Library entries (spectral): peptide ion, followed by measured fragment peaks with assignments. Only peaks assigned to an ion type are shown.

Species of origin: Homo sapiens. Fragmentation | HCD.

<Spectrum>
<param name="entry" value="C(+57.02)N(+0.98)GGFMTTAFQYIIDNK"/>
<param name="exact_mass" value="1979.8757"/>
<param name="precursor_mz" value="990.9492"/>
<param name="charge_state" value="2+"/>
<Mz>136.076 145.061 147.113 173.056 177.103 205.098 230.078 233.096 243.145 244.130 261.157 262.119 276.067 276.135 277.156 315.076 333.088 342.205 347.173 358.172 372.100 376.184 377.145 390.110 405.214 439.200 472.241 489.268 509.185 510.237 519.164 537.176 552.282 602.354 650.205 668.214 765.418 876.459 893.478 1040.548 1111.581 1212.631 1313.668</Mz>
<relInt>7 6 19 7 8 15 20 4 4 19 99 5 5 22 9 5 7 5 18 5 8 82 15 15 9 19 9 100 36 9 34 17 14 49 9 5 45 19 25 48 39 44 61</relInt>
<ann>"imm. Y" "int N(+0.98)G-CO" "y1" "int N(+0.98)G" "int GF-CO" "int GF" "int DN" "int MT" "y2-H2O" "y2-NH3" "y2" "int GGF" "b2" "int FQ" "int YI" "b3-H2O" "b3" "int IID" "int AFQ" "y3-H2O" "b4-H2O" "y3" "int N(+0.98)GGF" "b4" "int QYI" "int FQY" "y4-NH3" "y4" "a5" "int AFQY" "b5-H2O" "b5" "int FQYI" "y5" "b6-H2O" "b6" "y6" "y7-NH3" "y7" "y8" "y9" "y10" "y11"</ann>
</Spectrum>
How sure: confident, 99%

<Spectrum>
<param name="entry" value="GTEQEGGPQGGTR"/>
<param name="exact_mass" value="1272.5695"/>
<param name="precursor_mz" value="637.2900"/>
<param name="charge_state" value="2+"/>
<Mz>131.082 141.066 159.077 175.120 212.105 240.099 258.110 270.109 288.119 333.189 390.210 484.733 545.223 615.324 672.345 729.366 858.409 969.443 986.467 1115.521</Mz>
<relInt>4 11 4 4 3 18 14 17 3 5 26 13 3 30 26 100 54 8 19 10</relInt>
<ann>"a2" "b2-H2O" "b2" "y1" "int GGP" "int EQ-H2O" "int EQ" "b3-H2O" "b3" "y3" "y4" "y10-H2O++" "b5" "y6" "y7" "y8" "y9" "y10-NH3" "y10" "y11"</ann>
</Spectrum>
How sure: probable, 90%